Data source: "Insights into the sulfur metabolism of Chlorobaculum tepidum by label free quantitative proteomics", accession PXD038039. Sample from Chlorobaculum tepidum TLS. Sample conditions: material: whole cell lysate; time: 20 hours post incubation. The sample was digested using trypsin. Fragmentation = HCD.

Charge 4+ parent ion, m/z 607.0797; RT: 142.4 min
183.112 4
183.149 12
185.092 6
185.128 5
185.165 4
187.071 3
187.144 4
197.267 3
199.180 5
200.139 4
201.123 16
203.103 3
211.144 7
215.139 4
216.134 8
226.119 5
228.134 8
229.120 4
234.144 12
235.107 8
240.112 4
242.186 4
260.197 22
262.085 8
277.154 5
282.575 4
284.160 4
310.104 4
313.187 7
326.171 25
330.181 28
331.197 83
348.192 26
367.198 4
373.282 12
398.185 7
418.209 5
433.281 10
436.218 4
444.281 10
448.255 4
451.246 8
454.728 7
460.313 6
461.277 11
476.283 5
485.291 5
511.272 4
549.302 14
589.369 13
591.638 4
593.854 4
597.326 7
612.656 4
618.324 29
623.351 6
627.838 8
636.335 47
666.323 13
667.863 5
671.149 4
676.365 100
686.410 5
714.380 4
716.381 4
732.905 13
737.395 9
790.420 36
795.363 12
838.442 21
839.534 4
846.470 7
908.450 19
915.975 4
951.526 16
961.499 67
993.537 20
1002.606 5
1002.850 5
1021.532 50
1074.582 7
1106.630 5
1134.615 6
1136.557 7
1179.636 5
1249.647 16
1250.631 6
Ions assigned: 234.144 = y2, 331.197 = y3, 444.281 = y4, 686.410 = y6, 627.838 = y11 2+, 676.365 = y12 2+, 451.246 = y12 3+, 732.905 = y13 2+, 790.420 = y14 2+, 597.326 = y16 3+, 436.218 = b4, 549.302 = b5, 636.335 = b6, 367.198 = b7 2+, 846.470 = b8, 961.499 = b9, 1074.582 = b10, 216.134 = y2-H2O, 313.187 = y3-H2O, 838.442 = y15-NH3 2+, 418.209 = b4-H2O, 618.324 = b6-H2O, 183.112 = int SL-H2O, 183.149 = int PL-CO, 185.092 = int SP, 187.071 = int AD, 201.123 = int SL, 211.144 = int PL, 229.120 = int LD, 326.171 = int PLD, 666.323 = int PERPAD
Leading candidate: KGYSLSPLDIPERPADELLPSK (prob. 0.99)
Modifications: none | Chemical formula: C109H177N27O35 | Monoisotopic mass: 2424.2900 Da | Error: -0.1 ppm | Share of listed intensity explained: 56% | From protein: Probable glycine dehydrogenase (decarboxylating) subunit 2 (gcvPB, Q8KAN3) | Protein positions: 15-36 | Residues the ladder does not order: K1-S4, E12-D16, E17-L18, S21-K22